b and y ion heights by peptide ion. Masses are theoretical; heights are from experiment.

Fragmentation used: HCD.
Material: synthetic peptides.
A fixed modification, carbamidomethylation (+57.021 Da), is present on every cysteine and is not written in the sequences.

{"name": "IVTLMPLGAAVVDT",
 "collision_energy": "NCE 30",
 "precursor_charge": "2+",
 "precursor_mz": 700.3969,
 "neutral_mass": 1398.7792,
 "mz": [235.0925, 213.1598, 314.2074, 842.4618, 120.0655, 967.5645, 427.2915, 558.3320, 896.5274, 334.1609, 825.4903, 1066.6329, 655.3848, 768.4688, 973.5023, 433.2293, 632.3250],
 "intensity": [999, 859, 789, 559, 509, 470, 460, 360, 310, 280, 210, 130, 100, 70, 50, 40, 40],
 "assignment": ["y2", "b2", "b3", "y9", "y1", "b10", "b4", "b5", "b9", "y3", "b8", "b11", "b6", "b7", "y10", "y4", "y7"]}

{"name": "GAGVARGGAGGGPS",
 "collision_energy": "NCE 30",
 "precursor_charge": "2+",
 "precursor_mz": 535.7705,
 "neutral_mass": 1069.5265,
 "mz": [203.1026, 868.4384, 786.3853, 811.4169, 260.1241, 697.3740, 754.3954, 512.2939, 715.3482, 942.4752, 186.0873, 129.0659, 285.1557, 317.1456, 374.1670, 434.7228, 471.7412, 559.2471, 626.3369, 483.2492, 443.2305, 569.3154, 885.4537, 106.0499, 356.1928, 445.2041],
 "intensity": [999, 999, 340, 290, 220, 140, 140, 90, 80, 80, 70, 50, 50, 50, 50, 50, 50, 40, 40, 30, 20, 20, 20, 10, 10, 10],
 "assignment": ["y2", "b12", "y10", "b11", "y3", "b9", "b10", "b6", "y9", "y12", "b3", "b2", "b4", "y4", "y5", "b12²⁺", "y12²⁺", "y8", "b8", "b13²⁺", "y11²⁺", "b7", "y11", "y1", "b5", "y6"]}

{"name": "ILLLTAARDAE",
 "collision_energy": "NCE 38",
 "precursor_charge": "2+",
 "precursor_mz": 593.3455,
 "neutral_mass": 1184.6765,
 "mz": [227.1754, 733.3475, 846.4316, 959.5156, 632.2998, 340.2595, 561.2627, 1072.5997, 490.2256, 148.0604],
 "intensity": [999, 619, 430, 430, 220, 170, 110, 70, 40, 30],
 "assignment": ["b2", "y7", "y8", "y9", "y6", "b3", "y5", "y10", "y4", "y1"]}

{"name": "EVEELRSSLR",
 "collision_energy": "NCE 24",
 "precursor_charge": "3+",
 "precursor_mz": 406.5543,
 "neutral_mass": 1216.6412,
 "mz": [495.2724, 430.7511, 366.2298, 309.6877, 462.2671, 544.8066, 175.1190, 288.2030, 229.1183, 375.2350],
 "intensity": [999, 460, 330, 150, 50, 50, 30, 20, 10, 10],
 "assignment": ["y8²⁺", "y7²⁺", "y6²⁺", "y5²⁺", "y4", "y9²⁺", "y1", "y2", "b2", "y3"]}

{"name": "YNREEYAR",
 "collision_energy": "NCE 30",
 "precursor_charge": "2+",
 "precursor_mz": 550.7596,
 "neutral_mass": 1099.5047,
 "mz": [175.1190, 692.2998, 926.4003, 409.2194, 667.3046, 538.2620, 855.3632, 563.2573, 434.2146, 469.2279, 278.1135, 246.1561, 412.2065],
 "intensity": [999, 619, 599, 539, 420, 330, 280, 180, 140, 140, 130, 120, 110],
 "assignment": ["y1", "b5", "b7", "y3", "y5", "y4", "b6", "b4", "b3", "y7²⁺", "b2", "y2", "y6²⁺"]}

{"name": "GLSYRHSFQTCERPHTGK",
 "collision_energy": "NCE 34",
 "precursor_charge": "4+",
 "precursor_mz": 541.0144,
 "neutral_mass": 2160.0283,
 "mz": [664.3149, 147.1128, 204.1343, 171.1128, 305.1819, 653.3077, 635.3042, 401.2037, 543.2615, 607.2908, 672.3149, 680.8250, 724.3410, 538.7672, 1085.5156, 357.6877, 577.3093, 714.3682, 984.4680, 541.5880, 792.8704, 539.2936, 619.6252, 948.4686, 348.2010, 474.7379, 492.7376, 589.2911, 824.4373, 258.1448],
 "intensity": [999, 190, 160, 140, 140, 120, 100, 90, 90, 90, 80, 80, 80, 70, 70, 60, 60, 60, 60, 50, 50, 40, 40, 40, 30, 30, 30, 30, 30, 20],
 "assignment": ["y16³⁺", "y1", "y2", "b2", "y3", "b16³⁺", "y15³⁺", "b7²⁺", "y9²⁺", "y10²⁺", "b17³⁺", "y11²⁺", "y12²⁺", "b9²⁺", "y9", "b6²⁺", "b5", "b6", "y8", "b13³⁺", "y13²⁺", "y5", "b15³⁺", "b8", "y6²⁺", "b8²⁺", "y8²⁺", "b10²⁺", "y7", "b3"]}